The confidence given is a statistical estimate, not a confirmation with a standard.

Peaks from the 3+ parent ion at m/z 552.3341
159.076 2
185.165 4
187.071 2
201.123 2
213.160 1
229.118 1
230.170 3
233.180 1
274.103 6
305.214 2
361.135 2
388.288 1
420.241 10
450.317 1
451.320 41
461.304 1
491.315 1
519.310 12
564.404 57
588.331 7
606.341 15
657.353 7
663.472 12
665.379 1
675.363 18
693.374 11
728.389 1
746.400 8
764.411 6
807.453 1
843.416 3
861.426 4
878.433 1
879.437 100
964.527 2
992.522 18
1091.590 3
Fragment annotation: 451.320 (y1); 564.404 (y2); 663.472 (y3); 420.241 (b1); 519.310 (b2); 606.341 (b3); 693.374 (b4); 764.411 (b5); 879.437 (b6); 992.522 (b7); 1091.590 (b8); 588.331 (b3-H2O); 675.363 (b4-H2O); 746.400 (b5-H2O); 861.426 (b6-H2O); 491.315 (a2); 665.379 (a4); 964.527 (a7); 159.076 (int. SA); 185.165 (int. LV-CO); 187.071 (int. AD); 201.123 (int. DL-CO); 213.160 (int. LV); 229.118 (int. DL); 274.103 (int. SAD); 361.135 (int. SSAD); 305.214 (whole tag)
Top candidate: (tmtpro)-DVSSADLVIK(tmtpro)
Match probability: 0.99
Chemical formula: C61[13C]14H129N13[15N]4O23
Calculated monoisotopic mass: 1653.9798 Da
Precursor error: +0.4 ppm
Backbone bonds with an ion: 9 of 9
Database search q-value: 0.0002
Source protein: Spectrin beta chain, non-erythrocytic 2 (Sptbn2, Q9QWN8)
Protein positions: 1938-1947
Species: Rattus norvegicus
Neutral mass: 1653.980 Da

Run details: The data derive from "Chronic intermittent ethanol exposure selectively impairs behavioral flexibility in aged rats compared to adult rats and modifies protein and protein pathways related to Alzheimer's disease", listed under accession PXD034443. The sample under study is from Rattus norvegicus. Sample conditions: material: hippocampus; time: young adult (8 weeks old at start); tmt mix: ethanol gavage and water gavage rats; fraction: 24. For digestion, trypsin was used. Recorded on Q Exactive HF.